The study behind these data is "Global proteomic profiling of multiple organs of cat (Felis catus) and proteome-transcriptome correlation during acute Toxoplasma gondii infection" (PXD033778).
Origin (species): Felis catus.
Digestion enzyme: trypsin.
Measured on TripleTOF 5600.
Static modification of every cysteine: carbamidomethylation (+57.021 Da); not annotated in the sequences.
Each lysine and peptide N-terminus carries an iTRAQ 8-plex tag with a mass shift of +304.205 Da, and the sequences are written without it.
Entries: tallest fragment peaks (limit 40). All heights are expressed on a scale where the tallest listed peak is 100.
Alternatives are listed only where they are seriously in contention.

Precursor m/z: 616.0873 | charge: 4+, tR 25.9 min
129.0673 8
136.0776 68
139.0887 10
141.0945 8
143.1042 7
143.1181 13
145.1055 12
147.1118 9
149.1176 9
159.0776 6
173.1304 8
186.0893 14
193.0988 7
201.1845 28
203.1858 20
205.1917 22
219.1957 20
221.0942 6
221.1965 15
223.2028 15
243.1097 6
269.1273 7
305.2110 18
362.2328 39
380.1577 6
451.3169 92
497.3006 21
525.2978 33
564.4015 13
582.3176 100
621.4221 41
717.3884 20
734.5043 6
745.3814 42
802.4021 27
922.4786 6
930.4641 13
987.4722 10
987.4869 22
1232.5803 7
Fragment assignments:
451.3169: y1
305.2110: whole tag
1232.5803: b8
Candidate peptides:
- HSQSMIEDAQLPLQQK (60%)
- none of these (40%)